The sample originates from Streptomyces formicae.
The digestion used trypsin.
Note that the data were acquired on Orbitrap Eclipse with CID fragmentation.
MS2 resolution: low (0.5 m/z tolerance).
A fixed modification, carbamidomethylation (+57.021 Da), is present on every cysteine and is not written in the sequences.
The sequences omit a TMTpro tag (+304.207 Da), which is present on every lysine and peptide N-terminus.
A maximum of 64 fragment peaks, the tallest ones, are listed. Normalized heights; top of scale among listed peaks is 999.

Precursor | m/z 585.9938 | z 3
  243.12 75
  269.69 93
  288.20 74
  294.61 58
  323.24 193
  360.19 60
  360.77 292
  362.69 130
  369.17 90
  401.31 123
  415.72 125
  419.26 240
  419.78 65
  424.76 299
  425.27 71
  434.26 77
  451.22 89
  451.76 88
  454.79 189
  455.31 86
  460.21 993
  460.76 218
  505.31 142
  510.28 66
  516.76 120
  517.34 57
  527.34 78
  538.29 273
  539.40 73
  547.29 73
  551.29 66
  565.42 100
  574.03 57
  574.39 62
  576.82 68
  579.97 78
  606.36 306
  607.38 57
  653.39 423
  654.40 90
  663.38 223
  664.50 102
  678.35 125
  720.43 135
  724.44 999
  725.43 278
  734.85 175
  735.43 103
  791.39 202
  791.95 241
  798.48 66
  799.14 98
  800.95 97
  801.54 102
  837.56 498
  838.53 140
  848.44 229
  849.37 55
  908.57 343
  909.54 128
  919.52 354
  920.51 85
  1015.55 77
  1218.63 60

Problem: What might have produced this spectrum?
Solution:
1. EATGGQALADHLLR - 0.99

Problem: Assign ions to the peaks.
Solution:
ion	m/z
y4²⁺	269.69
y2	288.20
y6²⁺	362.69
y3	401.31
y7²⁺	419.26
b6²⁺	424.76
b1	434.26
b7-H2O²⁺	451.22
y8²⁺	454.79
b7²⁺	460.21
b2	505.31
b8²⁺	516.76
y4	538.29
y4 isotope	539.40
y10²⁺	547.29
p-H2O³⁺	579.97
b3	606.36
b3 isotope	607.38
y5	653.39
y5 isotope	654.40
b4	663.38
b4 isotope	664.50
b11²⁺	678.35
b5	720.43
y6	724.44
y6 isotope	725.43
b12²⁺	734.85
b13²⁺	791.39
y7	837.56
y7 isotope	838.53
b6	848.44
b6 isotope	849.37
y8	908.57
y8 isotope	909.54
b7	919.52
b7 isotope	920.51
b8-NH3	1015.55
b10	1218.63